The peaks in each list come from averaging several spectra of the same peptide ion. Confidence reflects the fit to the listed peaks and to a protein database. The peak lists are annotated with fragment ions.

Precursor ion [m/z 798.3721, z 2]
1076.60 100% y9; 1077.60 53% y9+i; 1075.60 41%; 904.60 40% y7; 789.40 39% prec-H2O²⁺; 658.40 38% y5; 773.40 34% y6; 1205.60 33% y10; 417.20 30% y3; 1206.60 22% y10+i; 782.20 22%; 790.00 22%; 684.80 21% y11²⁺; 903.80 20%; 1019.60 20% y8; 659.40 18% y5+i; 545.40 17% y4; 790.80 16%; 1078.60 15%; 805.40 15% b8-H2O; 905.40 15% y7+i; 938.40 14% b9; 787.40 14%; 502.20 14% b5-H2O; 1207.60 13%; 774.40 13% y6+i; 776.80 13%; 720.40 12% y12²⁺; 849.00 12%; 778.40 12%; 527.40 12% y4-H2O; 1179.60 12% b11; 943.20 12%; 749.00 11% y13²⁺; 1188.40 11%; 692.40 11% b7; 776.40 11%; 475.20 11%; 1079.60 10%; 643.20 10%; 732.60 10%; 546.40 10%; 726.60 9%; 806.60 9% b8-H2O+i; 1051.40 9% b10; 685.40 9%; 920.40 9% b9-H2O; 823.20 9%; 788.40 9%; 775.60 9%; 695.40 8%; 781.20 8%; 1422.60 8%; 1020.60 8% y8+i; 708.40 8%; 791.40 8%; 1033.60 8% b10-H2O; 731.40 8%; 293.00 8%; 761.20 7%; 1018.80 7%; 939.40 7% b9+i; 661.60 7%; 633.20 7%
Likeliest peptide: VGAYEGDMDLQLER (confidence 99%)
Calculated mass: 1594.7297 Da; Backbone bonds with an ion: 11 of 13

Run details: The sample comes from Danio rerio. The data were collected using CID fragmentation. Fragments were measured at unit resolution, so match them within 0.5 m/z.